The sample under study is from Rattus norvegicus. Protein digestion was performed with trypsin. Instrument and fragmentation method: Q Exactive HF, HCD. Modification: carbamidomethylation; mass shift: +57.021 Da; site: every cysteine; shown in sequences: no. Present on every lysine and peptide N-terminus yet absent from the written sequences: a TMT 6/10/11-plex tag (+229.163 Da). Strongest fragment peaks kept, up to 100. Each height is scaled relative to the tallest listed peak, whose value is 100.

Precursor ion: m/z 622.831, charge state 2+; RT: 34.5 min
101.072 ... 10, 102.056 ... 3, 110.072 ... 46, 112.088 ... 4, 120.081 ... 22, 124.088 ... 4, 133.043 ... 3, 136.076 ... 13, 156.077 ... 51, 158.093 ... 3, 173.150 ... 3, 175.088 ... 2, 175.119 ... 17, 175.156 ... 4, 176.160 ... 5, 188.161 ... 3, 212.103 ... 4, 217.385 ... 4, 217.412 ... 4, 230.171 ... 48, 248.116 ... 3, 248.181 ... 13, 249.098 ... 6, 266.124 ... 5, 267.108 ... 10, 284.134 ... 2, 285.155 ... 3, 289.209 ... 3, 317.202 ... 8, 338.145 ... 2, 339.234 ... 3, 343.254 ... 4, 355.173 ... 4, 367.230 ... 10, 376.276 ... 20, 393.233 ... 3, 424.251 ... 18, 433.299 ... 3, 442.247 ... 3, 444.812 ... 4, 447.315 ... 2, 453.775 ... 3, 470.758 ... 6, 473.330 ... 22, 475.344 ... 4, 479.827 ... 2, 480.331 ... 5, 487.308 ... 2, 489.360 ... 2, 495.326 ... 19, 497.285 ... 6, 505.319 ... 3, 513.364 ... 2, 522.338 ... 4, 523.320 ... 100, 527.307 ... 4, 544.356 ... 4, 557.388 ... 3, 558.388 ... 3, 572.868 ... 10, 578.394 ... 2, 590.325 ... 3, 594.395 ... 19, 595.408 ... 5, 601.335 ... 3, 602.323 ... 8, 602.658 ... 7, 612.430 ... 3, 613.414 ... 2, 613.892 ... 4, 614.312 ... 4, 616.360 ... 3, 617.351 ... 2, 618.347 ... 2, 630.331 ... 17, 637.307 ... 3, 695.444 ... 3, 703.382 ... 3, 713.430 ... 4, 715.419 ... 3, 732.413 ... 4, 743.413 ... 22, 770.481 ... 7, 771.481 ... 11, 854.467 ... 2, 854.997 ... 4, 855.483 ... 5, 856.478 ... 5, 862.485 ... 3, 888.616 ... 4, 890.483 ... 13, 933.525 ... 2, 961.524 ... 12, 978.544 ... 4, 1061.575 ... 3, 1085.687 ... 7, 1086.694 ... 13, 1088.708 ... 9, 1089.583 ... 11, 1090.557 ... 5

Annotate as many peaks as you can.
[(156.077, "y1 +H"), (284.134, "y2 +Q"), (355.173, "y3 +A"), (317.202, "b1 +S"), (630.331, "b4 +PSE"), (743.413, "b5 +L"), (890.483, "b6 +F"), (961.524, "b7 +A"), (1089.583, "b8 +Q"), (266.124, "y2-H2O"), (267.108, "y2-NH3"), (338.145, "y3-NH3"), (289.209, "a1"), (715.419, "a5"), (862.485, "a6"), (933.525, "a7"), (614.312, "precursor-NH3 2+"), (101.072, "Imm-Q"), (102.056, "Imm-E"), (110.072, "Imm-H"), (120.081, "Imm-F"), (230.171, "whole tag")]

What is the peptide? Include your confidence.
SPSELFAQH (confidence 0.99)

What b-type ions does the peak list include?
b1, b4, b5, b6, b7 and b8.